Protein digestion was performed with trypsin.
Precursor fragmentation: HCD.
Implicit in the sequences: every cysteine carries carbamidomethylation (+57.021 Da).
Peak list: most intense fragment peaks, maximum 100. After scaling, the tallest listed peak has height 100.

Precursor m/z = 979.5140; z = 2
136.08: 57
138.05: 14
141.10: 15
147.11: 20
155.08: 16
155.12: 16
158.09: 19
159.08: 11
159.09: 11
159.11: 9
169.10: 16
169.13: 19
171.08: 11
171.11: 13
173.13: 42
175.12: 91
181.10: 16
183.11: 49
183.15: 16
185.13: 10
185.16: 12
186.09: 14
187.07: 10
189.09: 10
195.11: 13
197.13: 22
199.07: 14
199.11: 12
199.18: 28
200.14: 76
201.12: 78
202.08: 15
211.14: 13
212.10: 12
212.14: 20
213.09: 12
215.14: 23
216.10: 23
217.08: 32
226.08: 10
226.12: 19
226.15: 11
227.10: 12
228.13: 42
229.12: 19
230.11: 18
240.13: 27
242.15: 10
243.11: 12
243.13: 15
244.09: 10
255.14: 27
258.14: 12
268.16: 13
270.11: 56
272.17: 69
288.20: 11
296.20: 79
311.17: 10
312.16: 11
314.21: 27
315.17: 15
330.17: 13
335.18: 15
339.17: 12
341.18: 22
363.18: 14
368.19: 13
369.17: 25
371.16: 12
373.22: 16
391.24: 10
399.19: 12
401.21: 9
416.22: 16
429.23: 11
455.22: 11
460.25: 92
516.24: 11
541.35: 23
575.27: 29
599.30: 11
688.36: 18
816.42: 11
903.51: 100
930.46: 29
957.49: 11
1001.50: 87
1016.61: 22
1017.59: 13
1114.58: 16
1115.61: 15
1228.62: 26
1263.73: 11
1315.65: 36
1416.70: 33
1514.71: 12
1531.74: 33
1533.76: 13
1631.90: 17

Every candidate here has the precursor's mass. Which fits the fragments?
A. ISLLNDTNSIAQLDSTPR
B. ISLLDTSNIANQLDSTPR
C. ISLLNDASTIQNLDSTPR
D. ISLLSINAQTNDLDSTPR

Option B: ISLLDTSNIANQLDSTPR. Matched fragment ions of the b and y series: 11 for A, 16 for B, 11 for C and 9 for D.

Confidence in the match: firm, 99%
Peak identities:
- 158.09: y1-NH3
- 173.13: a2
- 175.12: y1
- 183.11: b2-H2O
- 201.12: b2
- 255.14: y2-NH3
- 272.17: y2
- 296.20: b3-H2O
- 312.16: int LDT-H2O
- 314.21: b3
- 315.17: int SNI
- 330.17: int LDT
- 373.22: y3
- 429.23: int SLLD
- 460.25: y4
- 575.27: y5
- 688.36: y6
- 816.42: y7
- 930.46: y8
- 1001.50: y9
- 1114.58: y10
- 1228.62: y11
- 1315.65: y12
- 1416.70: y13
- 1514.71: y14-NH3
- 1531.74: y14